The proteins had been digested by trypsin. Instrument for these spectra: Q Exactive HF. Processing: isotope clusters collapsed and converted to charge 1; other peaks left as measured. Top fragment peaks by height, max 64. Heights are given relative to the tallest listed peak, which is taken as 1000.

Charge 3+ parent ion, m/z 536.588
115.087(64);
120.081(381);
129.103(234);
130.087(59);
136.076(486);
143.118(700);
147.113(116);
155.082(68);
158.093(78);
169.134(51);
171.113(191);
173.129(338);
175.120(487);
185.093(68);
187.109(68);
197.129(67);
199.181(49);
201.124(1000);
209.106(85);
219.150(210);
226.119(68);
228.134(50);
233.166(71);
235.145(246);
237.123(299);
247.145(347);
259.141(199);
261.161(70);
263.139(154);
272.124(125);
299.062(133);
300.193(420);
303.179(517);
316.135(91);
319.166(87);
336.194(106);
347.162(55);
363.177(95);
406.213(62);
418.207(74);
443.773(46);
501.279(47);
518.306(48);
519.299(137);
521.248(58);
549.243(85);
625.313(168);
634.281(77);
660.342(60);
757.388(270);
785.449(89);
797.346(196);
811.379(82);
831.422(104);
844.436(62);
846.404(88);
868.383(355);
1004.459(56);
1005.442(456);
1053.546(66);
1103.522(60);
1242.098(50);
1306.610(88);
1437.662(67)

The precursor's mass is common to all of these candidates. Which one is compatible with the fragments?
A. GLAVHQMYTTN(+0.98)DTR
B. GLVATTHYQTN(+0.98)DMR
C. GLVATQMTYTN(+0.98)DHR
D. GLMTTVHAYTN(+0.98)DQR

Candidate D. In terms of matched b and y ions, the counts are 4 for A, 4 for B, 4 for C and 11 for D.

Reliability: secure, 98%
Peak annotations:
- 143.118: a2
- 303.179: y2
- 175.120: y1
- 136.076: imm(Y)
- 1005.442: y8
- 868.383: y7
- 797.346: y6
- 171.113: b2
- 1306.610: y11
- 158.093: y1-NH3
- 634.281: y5
- 418.207: y3
- 1437.662: y12
- 406.213: b8++